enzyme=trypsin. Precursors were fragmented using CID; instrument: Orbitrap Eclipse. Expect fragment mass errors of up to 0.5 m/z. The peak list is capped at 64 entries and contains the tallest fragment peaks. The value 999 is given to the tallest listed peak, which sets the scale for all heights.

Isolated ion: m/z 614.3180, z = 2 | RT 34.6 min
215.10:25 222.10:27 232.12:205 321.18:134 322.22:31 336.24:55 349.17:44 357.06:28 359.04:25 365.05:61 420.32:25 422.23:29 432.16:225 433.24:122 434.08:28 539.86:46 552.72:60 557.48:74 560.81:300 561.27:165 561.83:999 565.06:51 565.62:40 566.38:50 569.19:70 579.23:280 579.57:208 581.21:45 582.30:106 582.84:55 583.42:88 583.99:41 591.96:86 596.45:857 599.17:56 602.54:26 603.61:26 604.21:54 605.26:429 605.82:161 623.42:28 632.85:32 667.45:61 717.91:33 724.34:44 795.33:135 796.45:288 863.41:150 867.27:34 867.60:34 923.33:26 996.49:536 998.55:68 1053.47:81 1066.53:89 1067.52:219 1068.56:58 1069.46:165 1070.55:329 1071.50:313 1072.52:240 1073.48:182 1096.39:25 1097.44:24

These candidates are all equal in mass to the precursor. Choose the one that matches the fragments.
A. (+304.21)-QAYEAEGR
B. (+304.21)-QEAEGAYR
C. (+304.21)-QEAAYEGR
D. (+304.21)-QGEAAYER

(+304.21)-QAYEAEGR, labeled A. The b and y ions that match come to 11 for A, 4 for B, 7 for C and 3 for D.

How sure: 99%
Matched peaks:
232.12,y2 +GR
432.16,y4 +AE
561.27,y5 +E
724.34,y6 +Y
795.33,y7 +A
433.24,b1 +(+304.21)-Q
667.45,b3 +AY
796.45,b4 +E
996.49,b6 +AE
1053.47,b7 +G
215.10,y2-NH3
605.26,prec-H2O(2+)
434.08,b1 iso1